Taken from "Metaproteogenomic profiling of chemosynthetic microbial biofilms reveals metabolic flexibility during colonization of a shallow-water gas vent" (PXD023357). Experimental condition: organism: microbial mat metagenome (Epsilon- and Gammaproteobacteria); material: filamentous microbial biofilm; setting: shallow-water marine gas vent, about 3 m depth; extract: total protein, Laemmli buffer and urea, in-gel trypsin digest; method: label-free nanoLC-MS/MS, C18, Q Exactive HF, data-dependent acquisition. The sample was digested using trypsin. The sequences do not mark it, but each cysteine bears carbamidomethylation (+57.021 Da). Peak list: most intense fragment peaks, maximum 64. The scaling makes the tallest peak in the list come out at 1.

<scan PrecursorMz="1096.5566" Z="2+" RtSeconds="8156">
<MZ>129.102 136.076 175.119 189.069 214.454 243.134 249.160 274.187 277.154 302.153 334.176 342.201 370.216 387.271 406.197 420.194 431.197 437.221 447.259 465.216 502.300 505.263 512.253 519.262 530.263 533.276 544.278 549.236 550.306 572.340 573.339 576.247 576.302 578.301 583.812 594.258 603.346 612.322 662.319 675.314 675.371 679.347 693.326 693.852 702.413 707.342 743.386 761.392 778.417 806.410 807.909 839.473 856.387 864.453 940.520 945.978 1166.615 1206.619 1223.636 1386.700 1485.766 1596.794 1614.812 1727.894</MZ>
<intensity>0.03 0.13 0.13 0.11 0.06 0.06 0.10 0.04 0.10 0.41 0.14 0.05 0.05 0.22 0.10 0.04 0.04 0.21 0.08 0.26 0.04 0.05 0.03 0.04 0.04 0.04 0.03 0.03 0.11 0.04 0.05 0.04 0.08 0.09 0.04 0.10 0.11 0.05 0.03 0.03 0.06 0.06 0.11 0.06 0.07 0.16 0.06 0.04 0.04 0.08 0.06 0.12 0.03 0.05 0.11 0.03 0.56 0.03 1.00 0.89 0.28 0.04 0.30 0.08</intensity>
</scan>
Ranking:
1. MGLYIEVYGPETHVTDIVR	99%
Calculated mass: 2191.0983 Da; Explained intensity: 86%; Residues whose order the peaks leave open: M1-G2, P10-E11
Identified fragments: immonium Y (136.076); y1 (175.119); b2 (189.069); int(IE) (243.134); int(LY-CO) (249.160); y2 (274.187); int(LY) (277.154); b3 (302.153); int(GLY) (334.176); int(IEV) (342.201); y3 (387.271); int(YIE) (406.197); a4 (437.221); int(GLYI) (447.259); b4 (465.216); y4 (502.300); int(YIEV) (505.263); a5 (550.306); b5 (578.301); y10^2 (583.812); y5 (603.346); y11^2 (612.322); a6 (679.347); y12^2 (693.852); y6 (702.413); b6 (707.342); y13^2 (743.386); a7 (778.417); b7 (806.410); y14^2 (807.909); y7 (839.473); y15^2 (864.453); y8 (940.520); y16^2 (945.978); y10 (1166.615); y11-NH3 (1206.619); y11 (1223.636); y12 (1386.700); y13 (1485.766); y14-H2O (1596.794); y14 (1614.812); y15 (1727.894)